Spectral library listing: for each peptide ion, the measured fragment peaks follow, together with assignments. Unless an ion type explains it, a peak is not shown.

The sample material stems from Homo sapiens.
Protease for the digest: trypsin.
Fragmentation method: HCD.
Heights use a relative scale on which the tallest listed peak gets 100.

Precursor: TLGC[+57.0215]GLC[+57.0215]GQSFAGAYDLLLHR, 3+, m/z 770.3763
(1128.617) 23 y(10)
(1057.583) 42 y(9)
(1048.005) 40 y(19)^2
(1039.464) 8 y(19)-NH3^2
(939.466) 12 y(17)^2
(929.519) 9 y(7)
(854.920) 31 y(15)^2+i
(854.414) 23 y(15)^2
(774.415) 11 y(14)^2
(766.459) 9 y(6)
(762.331) 11 b(7)
(681.872) 8 y(12)^2
(465.266) 8 y(7)^2
(425.262) 10 y(3)
(215.139) 40 b(2)
(187.144) 100 a(2)
(175.118) 12 y(1)
Chance of being right: 99%